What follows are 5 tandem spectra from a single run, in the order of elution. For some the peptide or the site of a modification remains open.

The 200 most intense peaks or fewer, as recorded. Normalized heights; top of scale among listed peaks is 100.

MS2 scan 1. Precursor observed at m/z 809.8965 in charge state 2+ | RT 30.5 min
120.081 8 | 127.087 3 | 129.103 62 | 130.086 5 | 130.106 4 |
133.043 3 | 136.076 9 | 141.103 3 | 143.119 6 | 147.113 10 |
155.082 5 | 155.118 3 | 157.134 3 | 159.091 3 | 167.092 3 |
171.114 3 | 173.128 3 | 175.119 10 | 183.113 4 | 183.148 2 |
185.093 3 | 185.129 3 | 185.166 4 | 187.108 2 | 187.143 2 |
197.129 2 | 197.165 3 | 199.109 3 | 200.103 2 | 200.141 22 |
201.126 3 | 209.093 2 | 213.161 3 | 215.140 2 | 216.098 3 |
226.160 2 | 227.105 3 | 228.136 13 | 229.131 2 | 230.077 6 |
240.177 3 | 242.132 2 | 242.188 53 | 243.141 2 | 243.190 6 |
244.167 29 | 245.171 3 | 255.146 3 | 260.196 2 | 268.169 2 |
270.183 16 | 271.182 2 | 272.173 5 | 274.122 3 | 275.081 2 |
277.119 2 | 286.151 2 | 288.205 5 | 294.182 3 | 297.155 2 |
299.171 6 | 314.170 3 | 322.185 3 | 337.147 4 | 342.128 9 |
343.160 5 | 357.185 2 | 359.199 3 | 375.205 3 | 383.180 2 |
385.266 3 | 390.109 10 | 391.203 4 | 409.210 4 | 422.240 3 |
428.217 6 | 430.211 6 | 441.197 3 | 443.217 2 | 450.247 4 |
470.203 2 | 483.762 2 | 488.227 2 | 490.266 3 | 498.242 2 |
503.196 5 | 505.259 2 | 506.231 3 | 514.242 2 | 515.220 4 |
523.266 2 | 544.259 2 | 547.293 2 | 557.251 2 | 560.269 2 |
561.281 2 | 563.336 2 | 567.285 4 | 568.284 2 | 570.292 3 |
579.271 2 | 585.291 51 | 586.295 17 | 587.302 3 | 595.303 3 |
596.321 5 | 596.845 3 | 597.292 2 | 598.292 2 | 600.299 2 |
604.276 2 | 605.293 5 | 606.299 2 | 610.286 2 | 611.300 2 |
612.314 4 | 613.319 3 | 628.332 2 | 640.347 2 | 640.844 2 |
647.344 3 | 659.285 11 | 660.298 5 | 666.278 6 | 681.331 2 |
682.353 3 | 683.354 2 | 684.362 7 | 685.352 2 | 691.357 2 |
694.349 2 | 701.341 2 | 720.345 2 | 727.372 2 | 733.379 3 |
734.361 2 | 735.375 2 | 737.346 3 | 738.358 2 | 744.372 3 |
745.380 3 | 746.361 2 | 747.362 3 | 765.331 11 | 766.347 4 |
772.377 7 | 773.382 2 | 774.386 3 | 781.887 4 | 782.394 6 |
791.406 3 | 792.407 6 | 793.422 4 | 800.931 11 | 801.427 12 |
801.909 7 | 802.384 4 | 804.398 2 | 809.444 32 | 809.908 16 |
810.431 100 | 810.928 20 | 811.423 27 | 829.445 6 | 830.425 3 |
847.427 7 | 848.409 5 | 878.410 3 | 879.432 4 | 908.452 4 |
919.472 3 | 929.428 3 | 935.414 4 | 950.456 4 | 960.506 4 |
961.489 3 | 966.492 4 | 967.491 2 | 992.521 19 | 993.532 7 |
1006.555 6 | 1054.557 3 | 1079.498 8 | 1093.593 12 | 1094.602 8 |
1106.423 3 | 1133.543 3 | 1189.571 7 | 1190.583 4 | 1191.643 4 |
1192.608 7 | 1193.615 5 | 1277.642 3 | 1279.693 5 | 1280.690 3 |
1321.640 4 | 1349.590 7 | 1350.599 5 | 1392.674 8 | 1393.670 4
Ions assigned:
- 147.113: y1 +K
- 244.167: y2 +P
- 359.199: y3 +D
- 585.291: y5 +PE
- 684.362: y6 +V
- 847.427: y7 +Y
- 960.506: y8 +I
- 1189.571: y11 +GGD
- 595.303: y11 2+
- 1349.590: y12 +C[Carbamidomethyl]
- 270.183: b2 +[Carbamidomethyl]-VL
- 430.211: b3 +C[Carbamidomethyl]
- 544.259: b5 +GG
- 659.285: b6 +D
- 772.377: b7 +I
- 935.414: b8 +Y
- 130.086: y1-NH3
- 567.285: y5-H2O
- 129.103: a1
- 242.188: a2
- 744.372: a7
- 197.129: internal VP
- 199.109: internal PE-CO
- 209.093: internal PE-H2O
- 227.105: internal PE
- 230.077: internal GGD
- 274.122: internal LC[Carbamidomethyl]
- 275.081: internal C[Carbamidomethyl]GG
- 342.128: internal PED
- 343.160: internal GGDI
- 390.109: internal C[Carbamidomethyl]GGD
- 441.197: internal VPED
- 133.043: C(cam) immonium
- 136.076: Y immonium
- 130.106: a1 iso1
- 243.190: a2 iso1
- 245.171: y2 iso1
- 568.284: y5-H2O iso1
- 586.295: y5 iso1
- 587.302: y5 iso2
- 773.382: b7 iso1
- 1190.583: y11 iso1
- 1350.599: y12 iso1
Proposed sequence: [Carbamidomethyl]-VLC[Carbamidomethyl]GGDIYVPEDPK - leaning

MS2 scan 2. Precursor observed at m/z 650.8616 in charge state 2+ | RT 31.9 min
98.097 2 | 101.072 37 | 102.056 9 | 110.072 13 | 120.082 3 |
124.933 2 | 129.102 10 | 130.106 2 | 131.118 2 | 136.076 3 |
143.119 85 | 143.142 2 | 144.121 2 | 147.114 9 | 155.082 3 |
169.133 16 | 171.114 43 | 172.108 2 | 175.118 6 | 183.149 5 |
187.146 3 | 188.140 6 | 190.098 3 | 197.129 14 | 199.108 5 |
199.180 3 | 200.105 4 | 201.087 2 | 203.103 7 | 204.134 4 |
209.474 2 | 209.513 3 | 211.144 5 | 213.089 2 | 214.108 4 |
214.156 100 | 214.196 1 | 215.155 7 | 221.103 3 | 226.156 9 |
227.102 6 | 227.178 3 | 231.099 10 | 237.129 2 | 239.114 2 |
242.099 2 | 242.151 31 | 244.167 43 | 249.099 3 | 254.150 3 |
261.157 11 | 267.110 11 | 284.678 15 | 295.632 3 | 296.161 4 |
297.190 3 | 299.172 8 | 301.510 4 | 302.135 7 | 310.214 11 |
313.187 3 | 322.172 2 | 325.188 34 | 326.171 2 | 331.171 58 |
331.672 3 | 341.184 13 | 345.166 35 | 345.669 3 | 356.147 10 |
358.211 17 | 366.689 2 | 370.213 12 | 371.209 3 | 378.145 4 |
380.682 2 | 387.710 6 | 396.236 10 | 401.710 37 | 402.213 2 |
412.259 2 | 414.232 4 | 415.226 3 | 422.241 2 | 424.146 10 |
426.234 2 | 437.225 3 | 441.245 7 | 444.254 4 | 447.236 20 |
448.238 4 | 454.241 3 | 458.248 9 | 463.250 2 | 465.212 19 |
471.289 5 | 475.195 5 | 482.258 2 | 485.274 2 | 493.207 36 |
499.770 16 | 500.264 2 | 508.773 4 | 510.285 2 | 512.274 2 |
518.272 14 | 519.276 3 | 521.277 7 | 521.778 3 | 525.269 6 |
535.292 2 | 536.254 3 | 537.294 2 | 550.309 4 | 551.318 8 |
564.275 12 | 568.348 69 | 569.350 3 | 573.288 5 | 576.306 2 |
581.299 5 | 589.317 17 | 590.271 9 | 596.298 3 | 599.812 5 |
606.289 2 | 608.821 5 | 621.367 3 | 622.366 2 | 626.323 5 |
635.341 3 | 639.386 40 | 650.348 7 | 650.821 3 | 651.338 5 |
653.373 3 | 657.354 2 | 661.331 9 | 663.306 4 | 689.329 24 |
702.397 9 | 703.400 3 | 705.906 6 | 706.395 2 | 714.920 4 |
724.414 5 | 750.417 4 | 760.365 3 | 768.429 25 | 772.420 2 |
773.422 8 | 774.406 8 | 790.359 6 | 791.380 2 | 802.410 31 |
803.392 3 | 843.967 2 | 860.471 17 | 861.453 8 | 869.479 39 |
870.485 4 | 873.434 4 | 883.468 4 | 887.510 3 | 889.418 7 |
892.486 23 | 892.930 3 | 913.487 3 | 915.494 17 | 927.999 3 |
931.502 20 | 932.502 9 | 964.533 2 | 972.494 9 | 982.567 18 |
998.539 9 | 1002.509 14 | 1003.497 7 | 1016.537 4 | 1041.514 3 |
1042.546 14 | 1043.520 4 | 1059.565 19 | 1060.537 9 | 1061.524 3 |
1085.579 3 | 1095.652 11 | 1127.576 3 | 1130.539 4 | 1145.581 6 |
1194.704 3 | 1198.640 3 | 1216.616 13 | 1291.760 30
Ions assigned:
- 147.114: y1 +K
- 204.134: y2 +G
- 261.157: y3 +G
- 447.236: y4 +W
- 518.272: y5 +A
- 589.317: y6 +A
- 702.397: y7 +L
- 773.422: y8 +A
- 860.471: y9 +S
- 931.502: y10 +A
- 1059.565: y11 +Q
- 242.151: b2 +[Carbamidomethyl]-AL
- 370.213: b3 +Q
- 441.245: b4 +A
- 129.102: y1-H2O
- 913.487: y10-H2O
- 1042.546: y11-NH3
- 521.277: y11-H2O 2+
- 581.299: b6-H2O
- 101.072: a1
- 214.156: a2
- 313.187: internal LQA
- 130.106: y1-H2O iso1
- 448.238: y4 iso1
- 519.276: y5 iso1
- 521.778: y11-H2O 2+ iso1
- 703.400: y7 iso1
- 932.502: y10 iso1
Proposed sequence: [Carbamidomethyl]-ALQASALAAWGGK - leaning

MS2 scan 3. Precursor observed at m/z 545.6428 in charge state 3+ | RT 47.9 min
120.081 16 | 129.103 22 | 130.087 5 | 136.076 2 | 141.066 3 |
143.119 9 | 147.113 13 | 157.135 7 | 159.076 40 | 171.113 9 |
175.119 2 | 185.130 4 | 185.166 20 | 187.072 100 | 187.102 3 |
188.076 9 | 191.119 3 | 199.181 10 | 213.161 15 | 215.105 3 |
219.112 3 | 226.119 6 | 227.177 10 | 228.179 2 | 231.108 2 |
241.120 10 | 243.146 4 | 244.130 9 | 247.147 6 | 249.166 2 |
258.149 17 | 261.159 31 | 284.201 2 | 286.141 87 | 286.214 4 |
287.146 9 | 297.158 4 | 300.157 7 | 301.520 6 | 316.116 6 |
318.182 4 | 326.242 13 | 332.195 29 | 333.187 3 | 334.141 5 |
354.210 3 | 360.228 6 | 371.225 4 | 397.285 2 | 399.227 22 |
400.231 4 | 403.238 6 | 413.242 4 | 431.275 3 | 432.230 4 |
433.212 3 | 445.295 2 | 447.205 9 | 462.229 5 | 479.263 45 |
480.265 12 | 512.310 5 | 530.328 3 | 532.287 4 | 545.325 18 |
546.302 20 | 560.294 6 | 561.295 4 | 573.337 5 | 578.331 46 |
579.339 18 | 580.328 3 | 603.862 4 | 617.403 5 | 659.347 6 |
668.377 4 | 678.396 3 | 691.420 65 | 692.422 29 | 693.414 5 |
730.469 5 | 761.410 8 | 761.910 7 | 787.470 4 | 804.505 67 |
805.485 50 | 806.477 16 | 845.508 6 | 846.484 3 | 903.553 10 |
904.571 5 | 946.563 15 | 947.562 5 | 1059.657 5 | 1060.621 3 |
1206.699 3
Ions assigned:
- 147.113: y1 +K
- 617.403: y5
- 730.469: y6 +L
- 845.508: y7 +D
- 946.563: y8 +T
- 1059.657: y9 +L
- 530.328: y9 2+
- 1206.699: y10 +F
- 603.862: y10 2+
- 668.377: y11 2+ +E
- 761.410: y13 2+ +GE
- 171.113: b2 +IG
- 300.157: b3 +E
- 129.103: y1-H2O
- 130.087: y1-NH3
- 143.119: a2
- 120.081: F immonium
- 761.910: y13 2+ iso1
- 947.562: y8 iso1
Proposed sequence: IGEEFLTDLSQLK[Methyl]K - doubtful

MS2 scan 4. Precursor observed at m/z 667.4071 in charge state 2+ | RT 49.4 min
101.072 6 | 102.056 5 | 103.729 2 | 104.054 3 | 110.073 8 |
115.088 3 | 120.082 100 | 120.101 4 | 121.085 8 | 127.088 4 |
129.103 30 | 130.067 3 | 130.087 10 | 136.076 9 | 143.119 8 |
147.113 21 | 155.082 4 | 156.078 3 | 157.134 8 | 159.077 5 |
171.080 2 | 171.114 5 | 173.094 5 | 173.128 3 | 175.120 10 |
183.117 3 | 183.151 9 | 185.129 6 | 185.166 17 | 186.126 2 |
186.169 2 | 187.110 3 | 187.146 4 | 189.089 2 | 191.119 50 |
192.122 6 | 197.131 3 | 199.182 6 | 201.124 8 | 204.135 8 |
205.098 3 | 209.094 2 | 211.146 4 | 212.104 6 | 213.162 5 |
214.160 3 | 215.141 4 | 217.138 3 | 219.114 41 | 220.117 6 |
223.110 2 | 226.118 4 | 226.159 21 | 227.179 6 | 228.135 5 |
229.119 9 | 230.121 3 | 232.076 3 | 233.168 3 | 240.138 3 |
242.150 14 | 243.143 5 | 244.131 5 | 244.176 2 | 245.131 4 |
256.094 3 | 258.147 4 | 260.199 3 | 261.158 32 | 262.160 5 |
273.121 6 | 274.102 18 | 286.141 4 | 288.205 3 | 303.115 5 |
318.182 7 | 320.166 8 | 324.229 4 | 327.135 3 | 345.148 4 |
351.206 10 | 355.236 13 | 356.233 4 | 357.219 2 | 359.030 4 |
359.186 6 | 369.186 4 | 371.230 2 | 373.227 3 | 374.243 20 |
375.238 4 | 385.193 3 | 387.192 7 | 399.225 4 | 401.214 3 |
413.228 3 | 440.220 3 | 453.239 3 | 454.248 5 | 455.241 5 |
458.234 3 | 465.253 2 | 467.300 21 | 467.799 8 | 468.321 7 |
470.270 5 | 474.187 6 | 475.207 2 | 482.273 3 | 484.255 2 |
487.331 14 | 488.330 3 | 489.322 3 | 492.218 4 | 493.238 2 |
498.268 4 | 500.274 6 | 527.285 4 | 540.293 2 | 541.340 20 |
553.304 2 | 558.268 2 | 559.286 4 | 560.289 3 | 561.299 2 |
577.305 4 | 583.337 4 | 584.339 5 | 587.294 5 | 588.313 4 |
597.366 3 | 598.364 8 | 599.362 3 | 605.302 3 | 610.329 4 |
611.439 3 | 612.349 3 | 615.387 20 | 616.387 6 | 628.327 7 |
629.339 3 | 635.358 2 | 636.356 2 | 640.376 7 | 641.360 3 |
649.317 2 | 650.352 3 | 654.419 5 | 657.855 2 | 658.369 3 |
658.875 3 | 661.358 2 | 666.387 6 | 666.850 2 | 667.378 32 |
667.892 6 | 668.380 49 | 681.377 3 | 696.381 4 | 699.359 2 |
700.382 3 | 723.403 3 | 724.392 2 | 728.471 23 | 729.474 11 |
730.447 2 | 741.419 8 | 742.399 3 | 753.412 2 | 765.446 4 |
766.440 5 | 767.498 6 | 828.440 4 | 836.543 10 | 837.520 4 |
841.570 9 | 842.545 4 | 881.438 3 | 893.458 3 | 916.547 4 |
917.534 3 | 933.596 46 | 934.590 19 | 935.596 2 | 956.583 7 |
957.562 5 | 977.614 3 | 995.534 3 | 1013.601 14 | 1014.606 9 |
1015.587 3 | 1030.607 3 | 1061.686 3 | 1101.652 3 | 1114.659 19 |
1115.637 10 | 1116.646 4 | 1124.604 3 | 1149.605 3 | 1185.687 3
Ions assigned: none
Proposed sequence: no peptide assigned

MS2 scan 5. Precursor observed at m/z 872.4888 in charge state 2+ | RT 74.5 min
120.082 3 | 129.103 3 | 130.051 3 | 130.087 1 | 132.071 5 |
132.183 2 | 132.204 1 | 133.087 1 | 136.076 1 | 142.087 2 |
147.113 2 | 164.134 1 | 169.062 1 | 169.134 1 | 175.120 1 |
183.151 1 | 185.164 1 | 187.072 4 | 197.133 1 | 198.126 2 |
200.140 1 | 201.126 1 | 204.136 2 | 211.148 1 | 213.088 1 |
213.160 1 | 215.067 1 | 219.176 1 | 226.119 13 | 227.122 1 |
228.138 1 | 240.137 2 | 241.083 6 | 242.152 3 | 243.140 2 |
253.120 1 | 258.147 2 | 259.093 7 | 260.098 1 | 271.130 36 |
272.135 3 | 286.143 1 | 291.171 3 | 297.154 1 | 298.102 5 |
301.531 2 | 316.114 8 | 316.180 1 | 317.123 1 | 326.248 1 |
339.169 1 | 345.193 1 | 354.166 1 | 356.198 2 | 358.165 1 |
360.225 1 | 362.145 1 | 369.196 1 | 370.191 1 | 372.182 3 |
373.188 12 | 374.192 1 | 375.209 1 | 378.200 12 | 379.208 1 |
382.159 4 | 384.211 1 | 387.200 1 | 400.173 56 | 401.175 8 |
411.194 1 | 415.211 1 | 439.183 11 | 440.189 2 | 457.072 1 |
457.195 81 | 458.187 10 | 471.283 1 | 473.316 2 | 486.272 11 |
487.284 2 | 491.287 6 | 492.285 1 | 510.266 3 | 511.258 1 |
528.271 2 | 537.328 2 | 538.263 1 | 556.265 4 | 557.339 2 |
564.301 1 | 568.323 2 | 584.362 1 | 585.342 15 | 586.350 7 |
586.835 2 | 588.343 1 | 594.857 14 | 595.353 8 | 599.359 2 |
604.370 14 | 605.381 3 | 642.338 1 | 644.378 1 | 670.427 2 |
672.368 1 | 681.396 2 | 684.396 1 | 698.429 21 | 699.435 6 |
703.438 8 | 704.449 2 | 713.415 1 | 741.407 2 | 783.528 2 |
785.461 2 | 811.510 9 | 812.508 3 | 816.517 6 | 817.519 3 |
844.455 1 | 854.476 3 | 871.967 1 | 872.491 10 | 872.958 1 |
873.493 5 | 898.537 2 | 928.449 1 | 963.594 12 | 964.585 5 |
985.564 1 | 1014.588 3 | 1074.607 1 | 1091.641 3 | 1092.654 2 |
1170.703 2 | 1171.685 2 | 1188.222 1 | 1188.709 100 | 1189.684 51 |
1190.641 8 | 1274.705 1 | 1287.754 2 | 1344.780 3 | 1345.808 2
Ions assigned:
- 147.113: y1 +K
- 204.136: y2 +G
- 291.171: y3 +S
- 378.200: y4 +S
- 491.287: y5 +I
- 604.370: y6 +L
- 703.438: y7 +V
- 816.517: y8 +L
- 963.594: y9 +F
- 1091.641: y10 +Q
- 1188.709: y11 +P
- 594.857: y11 2+
- 1287.754: y12 +V
- 644.378: y12 2+
- 1344.780: y13 +G
- 142.087: b1 +[Formyl]-I
- 271.130: b2 +E
- 400.173: b3 +E
- 457.195: b4 +G
- 556.265: b5 +V
- 928.449: b8 +PQF
- 129.103: y1-H2O
- 130.087: y1-NH3
- 1074.607: y10-NH3
- 537.328: y10-H2O 2+
- 1170.703: y11-H2O
- 1171.685: y11-NH3
- 253.120: b2-H2O
- 382.159: b3-H2O
- 439.183: b4-H2O
- 538.263: b5-H2O
- 372.182: a3
- 528.271: a5
- 169.062: internal EG-H2O
- 185.164: internal LV-CO
- 187.072: internal EG
- 198.126: internal PQ-CO
- 201.126: internal IS
- 213.160: internal LV
- 226.119: internal PQ
- 241.083: internal EE-H2O
- 259.093: internal EE
- 286.143: internal EGV
- 298.102: internal EEG-H2O
- 316.114: internal EEG
- 326.248: internal LVL
- 373.188: internal PQF
- 473.316: internal FLVL
- 486.272: internal PQFL
- 585.342: internal PQFLV
- 698.429: internal PQFLVL
- 120.082: F immonium
- 227.122: internal PQ iso1
- 260.098: internal EE iso1
- 272.135: b2 iso1
- 374.192: internal PQF iso1
- 401.175: b3 iso1
- 440.189: b4-H2O iso1
- 586.350: internal PQFLV iso1
- 595.353: y11 2+ iso1
- 699.435: internal PQFLVL iso1
- 817.519: y8 iso1
- 1092.654: y10 iso1
Proposed sequence: [Formyl]-IEEGVPQFLVLISSGK - fairly confident
Formula: C80H130N18O25 | Precursor error: +10.1 ppm | Bonds covered: 15 of 15

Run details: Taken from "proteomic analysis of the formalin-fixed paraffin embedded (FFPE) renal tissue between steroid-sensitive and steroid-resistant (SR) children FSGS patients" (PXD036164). Material from Homo sapiens was analysed. Pediatric focal segmental glomerulosclerosis patients were compared by steroid response to find proteins and pathways linked to steroid resistance. Formalin-fixed paraffin-embedded renal biopsies from steroid-sensitive and steroid-resistant patients were profiled by label-free LC-MS/MS proteomics. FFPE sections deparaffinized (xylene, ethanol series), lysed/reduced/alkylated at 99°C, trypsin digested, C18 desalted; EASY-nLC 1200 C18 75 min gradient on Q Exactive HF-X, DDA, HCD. The sample: material: kidney biopsy, formalin-fixed paraffin-embedded; clinical group: focal segmental glomerulosclerosis (children). Peptides were produced with trypsin as the protease. Acquired with HCD fragmentation.